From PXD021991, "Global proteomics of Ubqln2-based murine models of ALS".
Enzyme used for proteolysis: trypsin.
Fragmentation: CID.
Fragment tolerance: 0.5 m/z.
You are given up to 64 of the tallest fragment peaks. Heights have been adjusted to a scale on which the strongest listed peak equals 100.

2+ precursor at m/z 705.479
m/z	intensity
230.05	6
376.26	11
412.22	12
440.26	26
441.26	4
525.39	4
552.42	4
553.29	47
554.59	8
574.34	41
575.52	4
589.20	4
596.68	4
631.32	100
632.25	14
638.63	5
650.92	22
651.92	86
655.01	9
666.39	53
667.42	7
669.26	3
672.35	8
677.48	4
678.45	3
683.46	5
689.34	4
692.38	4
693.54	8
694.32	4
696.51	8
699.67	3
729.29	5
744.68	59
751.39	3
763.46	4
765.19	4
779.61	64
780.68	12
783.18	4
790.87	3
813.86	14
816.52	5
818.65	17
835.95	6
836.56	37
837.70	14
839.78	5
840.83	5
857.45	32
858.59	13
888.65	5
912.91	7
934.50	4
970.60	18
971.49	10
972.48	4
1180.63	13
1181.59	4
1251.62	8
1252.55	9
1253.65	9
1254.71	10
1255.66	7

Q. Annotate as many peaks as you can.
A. y1 +K(+229.16) = 376.26, y3 +PT = 574.34, y4 +G = 631.32, y5 +L = 744.68, y6 +I = 857.45, y7 +I = 970.60, b2 +(+229.16)-PI = 440.26, b3 +I = 553.29, b4 +I = 666.39, b5 +L = 779.61, b6 +G = 836.56, b6-H2O = 818.65, a2 = 412.22, a3 = 525.39, precursor-H2O²⁺ = 696.51, b2 iso1 = 441.26, y3 iso1 = 575.52, y4 iso1 = 632.25, b4 iso1 = 667.42, b5 iso1 = 780.68, b6 iso1 = 837.70, y6 iso1 = 858.59, y7 iso1 = 971.49

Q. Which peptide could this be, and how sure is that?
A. (+229.16)-PIIILGPTK(+229.16)
Reliability: very strong, 99%
Other contenders: none close

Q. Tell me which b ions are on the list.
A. b2, b3, b4, b5 and b6.

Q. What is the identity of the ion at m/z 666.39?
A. Peak m/z 666.39 -> b4: the first 4 residues (PIII), charge 1+.

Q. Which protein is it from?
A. Disks large homolog 4 (DLG4, P78352, Homo sapiens), residues 536 to 544; it is shared, with other genes numbering 1.

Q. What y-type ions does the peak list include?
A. y1, y3, y4, y5, y6 and y7.